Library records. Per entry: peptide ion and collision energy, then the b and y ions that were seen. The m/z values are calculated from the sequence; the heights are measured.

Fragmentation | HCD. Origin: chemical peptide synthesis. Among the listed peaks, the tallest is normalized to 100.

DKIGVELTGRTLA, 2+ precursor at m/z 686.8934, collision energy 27
203.139 / 3 = y2
244.129 / 45 = b2
357.213 / 42 = b3
414.235 / 9 = b4
460.288 / 2 = y4
513.303 / 21 = b5
517.309 / 15 = y5
535.304 / 3 = b10^2
565.332 / 5 = y11^2
585.828 / 11 = b11^2
618.357 / 24 = y6
629.380 / 26 = y12^2
642.370 / 37 = b12^2
731.441 / 29 = y7
755.430 / 9 = b7
856.477 / 5 = b8
860.484 / 63 = y8
959.552 / 16 = y9
1016.573 / 100 = y10
1129.658 / 44 = y11

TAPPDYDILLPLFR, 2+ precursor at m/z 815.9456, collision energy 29
532.324 / 5 = y4
645.408 / 3 = y5
681.377 / 3 = y11^2
729.903 / 100 = y12^2
758.492 / 4 = y6
871.576 / 3 = y7
986.603 / 2 = y8
1149.667 / 2 = y9
1264.694 / 1 = y10
1361.746 / 6 = y11
1458.799 / 1 = y12

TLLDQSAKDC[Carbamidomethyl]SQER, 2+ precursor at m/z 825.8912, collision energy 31
175.119 / 19 = y1
215.139 / 64 = b2
304.162 / 9 = y2
328.223 / 11 = b3
432.220 / 3 = y3
443.250 / 14 = b4
519.252 / 11 = y4
540.741 / 3 = y9^2
571.309 / 3 = b5
604.770 / 49 = y10^2
658.341 / 4 = b6
662.283 / 59 = y11^2
679.283 / 43 = y5
718.825 / 100 = y12^2
729.378 / 2 = b7
775.367 / 20 = y13^2
794.310 / 51 = y6
922.405 / 42 = y7
972.500 / 17 = b9
993.442 / 42 = y8
1080.474 / 61 = y9
1208.532 / 22 = y10
1323.559 / 34 = y11
1436.643 / 15 = y12

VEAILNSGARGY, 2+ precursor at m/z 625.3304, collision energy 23
182.081 / 27 = y1
229.118 / 45 = b2
239.103 / 5 = y2
300.155 / 58 = b3
395.204 / 5 = y3
413.239 / 35 = b4
419.214 / 3 = y8^2
466.241 / 6 = y4
506.283 / 8 = b10^2
511.275 / 13 = y10^2
523.262 / 19 = y5
526.324 / 15 = b5
575.796 / 3 = y11^2
610.294 / 26 = y6
640.366 / 3 = b6
724.337 / 77 = y7
727.398 / 5 = b7
784.420 / 3 = b8
837.421 / 100 = y8
950.505 / 31 = y9
1011.558 / 6 = b10
1021.543 / 61 = y10
1150.585 / 3 = y11

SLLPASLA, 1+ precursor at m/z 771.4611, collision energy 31
201.123 / 34 = b2
203.139 / 1 = y2
290.171 / 9 = y3
314.207 / 11 = b3
361.208 / 3 = y4
411.260 / 4 = b4
458.261 / 100 = y5
482.297 / 5 = b5
569.329 / 9 = b6
571.345 / 10 = y6
682.413 / 3 = b7

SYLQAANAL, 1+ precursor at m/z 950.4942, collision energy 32
203.139 / 5 = y2
251.103 / 100 = b2
317.182 / 5 = y3
364.187 / 58 = b3
459.256 / 5 = y5
492.245 / 29 = b4
563.282 / 52 = b5
587.315 / 8 = y6
634.320 / 23 = b6
748.362 / 8 = b7
819.400 / 38 = b8

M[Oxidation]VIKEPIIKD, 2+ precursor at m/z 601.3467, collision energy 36
134.045 / 1 = y1
247.111 / 47 = b2
262.140 / 100 = y2
357.696 / 19 = b6^2
360.195 / 44 = b3
375.224 / 21 = y3
414.238 / 2 = b7^2
478.295 / 3 = y8^2
488.290 / 8 = b4
527.829 / 2 = y9^2
585.361 / 40 = y5
617.333 / 45 = b5
714.403 / 22 = y6
827.470 / 34 = b7
842.498 / 22 = y7
940.554 / 9 = b8
955.582 / 26 = y8
1054.651 / 3 = y9

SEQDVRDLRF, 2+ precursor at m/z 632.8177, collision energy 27
403.238 / 43 = y6^2
435.271 / 100 = y3
524.780 / 19 = y8^2
550.278 / 14 = b9^2
830.364 / 100 = b7

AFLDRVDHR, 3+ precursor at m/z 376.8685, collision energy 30
175.119 / 25 = y1
219.113 / 6 = b2
312.178 / 100 = y2
341.691 / 10 = y5^2
399.204 / 9 = y6^2
427.205 / 1 = y3
455.746 / 42 = y7^2
526.273 / 2 = y4
529.281 / 13 = y8^2

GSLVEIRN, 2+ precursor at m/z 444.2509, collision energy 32
133.061 / 2 = y1
145.061 / 4 = b2
258.145 / 12 = b3
289.162 / 9 = y2
357.213 / 4 = b4
402.246 / 39 = y3
531.289 / 100 = y4
630.357 / 81 = y5
743.441 / 16 = y6